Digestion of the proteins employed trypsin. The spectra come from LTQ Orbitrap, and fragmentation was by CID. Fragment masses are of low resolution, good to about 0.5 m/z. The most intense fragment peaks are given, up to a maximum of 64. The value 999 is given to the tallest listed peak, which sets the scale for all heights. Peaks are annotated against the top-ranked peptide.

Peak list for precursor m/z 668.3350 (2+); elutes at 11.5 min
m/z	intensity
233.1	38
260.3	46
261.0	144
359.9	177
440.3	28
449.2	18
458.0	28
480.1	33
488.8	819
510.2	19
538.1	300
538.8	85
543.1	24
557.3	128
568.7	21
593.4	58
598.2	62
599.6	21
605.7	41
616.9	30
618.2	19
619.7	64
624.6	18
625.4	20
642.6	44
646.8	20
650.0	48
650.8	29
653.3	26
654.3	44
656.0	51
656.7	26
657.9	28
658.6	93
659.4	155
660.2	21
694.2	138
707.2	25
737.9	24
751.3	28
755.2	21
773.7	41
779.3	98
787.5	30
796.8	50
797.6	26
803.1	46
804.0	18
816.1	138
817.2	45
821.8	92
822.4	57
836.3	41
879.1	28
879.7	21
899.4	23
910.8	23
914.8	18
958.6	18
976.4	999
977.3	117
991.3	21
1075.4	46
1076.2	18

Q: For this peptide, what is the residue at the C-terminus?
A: Arginine, R.

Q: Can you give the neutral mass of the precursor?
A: Evaluating 2 × (m/z − 1.00728) gives 1334.655 Da.

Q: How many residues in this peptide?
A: The peptide is 12 residues long.

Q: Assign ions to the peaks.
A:
557.3 y5+
694.2 y6+
822.4 y7+
976.4 y9+
488.8 y9++
1075.4 y10+
538.1 y10++
261.0 b2+
359.9 b3+
779.3 b7+
836.3 b8+
233.1 a2+
751.3 a7+
659.4 precursor-H2O++
977.3 y9+ 13C
1076.2 y10+ 13C

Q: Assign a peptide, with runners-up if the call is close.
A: PYVPGQHGPNNR [near certain, 99%]

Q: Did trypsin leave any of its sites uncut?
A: None.

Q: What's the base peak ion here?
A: m/z 976.4 is due to y9+, that is, the last 9 residues (PGQHGPNNR), charge 1+.

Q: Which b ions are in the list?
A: b2, b3, b7 and b8.